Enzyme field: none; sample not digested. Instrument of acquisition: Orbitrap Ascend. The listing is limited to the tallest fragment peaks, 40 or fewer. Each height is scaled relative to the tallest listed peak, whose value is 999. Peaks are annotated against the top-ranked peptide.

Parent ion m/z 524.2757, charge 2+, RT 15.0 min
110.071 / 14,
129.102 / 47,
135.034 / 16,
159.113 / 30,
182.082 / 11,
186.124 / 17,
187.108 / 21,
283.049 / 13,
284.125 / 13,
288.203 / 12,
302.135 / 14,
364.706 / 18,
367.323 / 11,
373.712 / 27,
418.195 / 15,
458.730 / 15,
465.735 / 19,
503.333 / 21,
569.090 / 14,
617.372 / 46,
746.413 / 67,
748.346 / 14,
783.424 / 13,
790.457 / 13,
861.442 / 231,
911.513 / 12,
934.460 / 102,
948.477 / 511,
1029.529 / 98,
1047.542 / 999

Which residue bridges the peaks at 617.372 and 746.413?
The gap is 129.041, which matches glutamate (E), residue mass 129.043.

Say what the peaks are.
288.203 -> y2, 503.333 -> y4, 617.372 -> y5, 746.413 -> y6, 373.712 -> y6++, 861.442 -> y7, 948.477 -> y8, 187.108 -> b2, 302.135 -> b3, 458.730 -> b8++, 364.706 -> y6-H2O++, 465.735 -> y8-H2O++, 284.125 -> b3-H2O, 159.113 -> a2, 1047.542 -> precursor

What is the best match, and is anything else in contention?
VSDENSKRL, 99%

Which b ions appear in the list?
b2, b3 and b8.

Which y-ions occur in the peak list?
y2, y4, y5, y6, y7 and y8.

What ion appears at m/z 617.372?
The peak at m/z 617.372 is assigned to y5, which represents the last 5 residues (NSKRL), charge 1+.

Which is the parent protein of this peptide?
28S rRNA (cytosine(4447)-C(5))-methyltransferase (NOP2, P46087), residues 35 to 43.